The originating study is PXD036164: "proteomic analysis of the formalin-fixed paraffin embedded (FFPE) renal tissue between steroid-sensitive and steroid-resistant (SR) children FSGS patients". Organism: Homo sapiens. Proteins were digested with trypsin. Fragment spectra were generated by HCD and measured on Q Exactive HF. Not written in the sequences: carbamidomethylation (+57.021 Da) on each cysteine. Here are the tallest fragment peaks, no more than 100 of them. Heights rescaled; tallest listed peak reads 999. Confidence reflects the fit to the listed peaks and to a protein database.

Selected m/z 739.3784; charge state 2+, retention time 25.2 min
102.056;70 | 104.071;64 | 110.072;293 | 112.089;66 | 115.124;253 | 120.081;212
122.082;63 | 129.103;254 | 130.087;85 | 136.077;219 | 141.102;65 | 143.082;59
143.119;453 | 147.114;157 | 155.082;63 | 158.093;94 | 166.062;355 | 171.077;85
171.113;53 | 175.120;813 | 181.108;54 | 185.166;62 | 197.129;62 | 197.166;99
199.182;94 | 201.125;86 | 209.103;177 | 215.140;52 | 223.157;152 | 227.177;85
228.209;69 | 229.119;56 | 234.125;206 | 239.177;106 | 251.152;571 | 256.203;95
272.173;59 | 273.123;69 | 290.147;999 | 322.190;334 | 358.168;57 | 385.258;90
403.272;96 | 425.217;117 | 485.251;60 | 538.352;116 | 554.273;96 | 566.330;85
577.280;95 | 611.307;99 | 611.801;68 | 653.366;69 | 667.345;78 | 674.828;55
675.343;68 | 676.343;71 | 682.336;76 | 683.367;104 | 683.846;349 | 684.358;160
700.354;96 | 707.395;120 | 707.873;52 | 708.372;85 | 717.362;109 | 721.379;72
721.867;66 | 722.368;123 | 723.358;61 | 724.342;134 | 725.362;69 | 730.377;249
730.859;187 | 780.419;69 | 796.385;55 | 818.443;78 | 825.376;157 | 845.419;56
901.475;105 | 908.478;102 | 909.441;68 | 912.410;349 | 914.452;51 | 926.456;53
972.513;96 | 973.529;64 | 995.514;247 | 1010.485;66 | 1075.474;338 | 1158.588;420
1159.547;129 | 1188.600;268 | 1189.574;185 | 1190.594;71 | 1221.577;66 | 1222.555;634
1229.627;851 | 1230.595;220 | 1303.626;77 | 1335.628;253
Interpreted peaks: 175.120 (y1 +R), 290.147 (y2 +D), 825.376 (y7), 912.410 (y8 +S), 1075.474 (y9 +Y), 1335.628 (y11 +LF), 256.203 (b2 +K(me)L), 403.272 (b3 +F), 653.366 (b5 +YS), 1188.600 (b10), 1303.626 (b11 +D), 158.093 (y1-17), 273.123 (y2-17), 239.177 (b2-17), 385.258 (b3-18), 115.124 (a1), 228.209 (a2), 730.859 (p-17(2+)), 112.089 (immonium R-17), 120.081 (immonium F), 136.077 (immonium Y)
Possible identities:
#1 K(me)LFYSTFATDDR 90%
Modified residues: methylation on K1
Chemical formula: C68H100N16O21
Calculated monoisotopic mass: 1476.7249 Da
Mass error: +11.7 ppm
Explained intensity: 31%
Backbone bonds with an ion: 7 of 11
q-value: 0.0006
Protein match: Enoyl-CoA hydratase, mitochondrial (ECHS1, P30084)
Protein's organism: Homo sapiens
Precursor neutral mass: 1476.742 Da